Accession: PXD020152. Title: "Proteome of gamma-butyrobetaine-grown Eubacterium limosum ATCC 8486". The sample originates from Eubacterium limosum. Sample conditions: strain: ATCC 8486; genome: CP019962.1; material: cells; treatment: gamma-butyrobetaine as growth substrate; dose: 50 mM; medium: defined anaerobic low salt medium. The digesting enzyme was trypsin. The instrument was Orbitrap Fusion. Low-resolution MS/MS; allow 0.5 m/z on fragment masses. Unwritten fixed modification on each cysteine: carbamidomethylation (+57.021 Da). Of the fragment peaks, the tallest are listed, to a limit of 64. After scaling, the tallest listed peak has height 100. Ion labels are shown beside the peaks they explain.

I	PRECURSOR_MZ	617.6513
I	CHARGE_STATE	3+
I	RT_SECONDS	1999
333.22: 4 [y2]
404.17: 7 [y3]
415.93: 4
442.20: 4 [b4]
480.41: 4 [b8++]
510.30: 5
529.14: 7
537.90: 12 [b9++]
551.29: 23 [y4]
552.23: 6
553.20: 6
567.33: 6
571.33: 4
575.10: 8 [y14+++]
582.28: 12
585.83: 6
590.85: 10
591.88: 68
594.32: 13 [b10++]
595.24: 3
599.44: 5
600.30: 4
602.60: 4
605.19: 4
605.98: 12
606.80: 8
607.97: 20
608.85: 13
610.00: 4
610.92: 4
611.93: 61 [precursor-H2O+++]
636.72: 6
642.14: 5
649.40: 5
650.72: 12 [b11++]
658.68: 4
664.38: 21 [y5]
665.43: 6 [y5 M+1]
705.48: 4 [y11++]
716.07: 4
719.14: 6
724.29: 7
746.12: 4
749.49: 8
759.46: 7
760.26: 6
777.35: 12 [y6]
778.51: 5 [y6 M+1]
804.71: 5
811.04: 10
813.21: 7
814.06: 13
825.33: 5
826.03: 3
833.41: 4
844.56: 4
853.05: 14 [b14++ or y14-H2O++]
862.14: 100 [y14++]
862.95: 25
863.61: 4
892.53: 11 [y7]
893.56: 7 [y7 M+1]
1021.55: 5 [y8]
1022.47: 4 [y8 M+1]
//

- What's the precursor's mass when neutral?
  1849.932 Da, found by subtracting 1.00728 from the m/z and multiplying the difference by 3.

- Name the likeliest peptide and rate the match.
  KPTDKEMEDLLFAWK 99%

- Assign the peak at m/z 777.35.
  The peak at m/z 777.35 belongs to y6, i.e. the last 6 residues (LLFAWK), charge 1+.

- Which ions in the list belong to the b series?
  b4, b8, b9, b10 and b11.

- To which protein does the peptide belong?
  Bifunctional purine biosynthesis protein PurH (purH, A0AAC9W3A8), residues 391 to 405; it is shared, with other genes numbering 1.

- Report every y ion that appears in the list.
  y2, y3, y4, y5, y6, y7, y8, y11 and y14.